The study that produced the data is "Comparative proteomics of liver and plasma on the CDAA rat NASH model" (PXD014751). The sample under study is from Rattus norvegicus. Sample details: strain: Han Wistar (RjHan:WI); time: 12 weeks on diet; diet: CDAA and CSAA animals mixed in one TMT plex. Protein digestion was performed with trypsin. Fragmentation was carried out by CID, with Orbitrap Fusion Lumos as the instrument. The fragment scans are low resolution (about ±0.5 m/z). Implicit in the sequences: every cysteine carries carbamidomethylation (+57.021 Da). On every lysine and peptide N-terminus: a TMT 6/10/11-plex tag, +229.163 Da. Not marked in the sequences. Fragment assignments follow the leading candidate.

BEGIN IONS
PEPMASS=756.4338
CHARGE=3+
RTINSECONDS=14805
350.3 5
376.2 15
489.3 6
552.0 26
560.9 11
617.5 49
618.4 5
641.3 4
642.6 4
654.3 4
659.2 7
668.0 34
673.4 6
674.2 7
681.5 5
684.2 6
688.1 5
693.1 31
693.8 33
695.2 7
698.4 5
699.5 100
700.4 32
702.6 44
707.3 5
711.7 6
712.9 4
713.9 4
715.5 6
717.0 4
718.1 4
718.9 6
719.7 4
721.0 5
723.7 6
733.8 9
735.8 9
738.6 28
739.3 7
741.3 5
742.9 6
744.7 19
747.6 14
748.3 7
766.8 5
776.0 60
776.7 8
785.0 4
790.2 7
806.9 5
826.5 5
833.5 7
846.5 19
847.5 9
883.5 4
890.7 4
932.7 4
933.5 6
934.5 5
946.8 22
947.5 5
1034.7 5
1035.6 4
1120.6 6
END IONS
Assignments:
376.2	y1 +K
489.3	y2 +L
699.5	y4 +PL
846.5	y5 +F
933.5	y6 +S
1034.7	y7 +T
1120.6	b8
560.9	b8 2+
617.5	b9 2+ +L
668.0	b10 2+ +T
946.8	b15 2+
681.5	y4-H2O
552.0	b8-H2O 2+
702.6	b11-H2O 2+
776.0	b12-H2O 2+
700.4	y4 13C
847.5	y5 13C
1035.6	y7 13C
Possible sequences:
#1 VEEFDASLLTSFPLLK | 99%
Mods: only the fixed ones; Formula: C101[13C]8H173N19[15N]2O30; Mass error: -3.1 ppm; Matched intensity: 56%; Bond coverage: 7 of 15; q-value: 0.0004; Neutral mass: 2266.280 Da; Order not fixed by the main ion series: V1-L8, P13-L14